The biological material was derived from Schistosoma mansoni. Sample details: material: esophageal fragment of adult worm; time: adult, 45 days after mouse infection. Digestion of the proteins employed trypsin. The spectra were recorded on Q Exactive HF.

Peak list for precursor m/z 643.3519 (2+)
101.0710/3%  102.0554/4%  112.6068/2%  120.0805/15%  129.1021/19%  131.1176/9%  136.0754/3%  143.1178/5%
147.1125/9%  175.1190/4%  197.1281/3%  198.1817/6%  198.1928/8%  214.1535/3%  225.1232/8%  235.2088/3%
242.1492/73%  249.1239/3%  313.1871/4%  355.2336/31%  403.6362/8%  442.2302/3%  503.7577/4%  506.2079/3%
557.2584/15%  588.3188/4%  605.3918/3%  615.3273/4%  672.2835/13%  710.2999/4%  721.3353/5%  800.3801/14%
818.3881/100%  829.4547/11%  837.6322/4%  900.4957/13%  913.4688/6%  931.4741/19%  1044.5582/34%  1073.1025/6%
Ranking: {"IQIIPSKEDDK": "99%"}
Mods: none | Monoisotopic mass: 1284.6925 Da | Precursor error: -2.6 ppm | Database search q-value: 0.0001 | Measured neutral mass: 1284.689 Da | Residues the ladder does not order: I1-Q2, S6-K7, E8-D10
Annotated peaks: 101.0710 (imm(Q)), 102.0554 (imm(E)), 129.1021 (y1-H2O), 147.1125 (y1), 214.1535 (a2), 225.1232 (b2-NH3), 242.1492 (b2), 313.1871 (internal-PSK), 355.2336 (b3), 442.2302 (internal-PSKE), 506.2079 (y4), 557.2584 (internal-PSKED), 672.2835 (internal-PSKEDD), 721.3353 (y6), 800.3801 (y7-H2O), 818.3881 (y7), 913.4688 (y8-H2O), 931.4741 (y8), 1044.5582 (y9)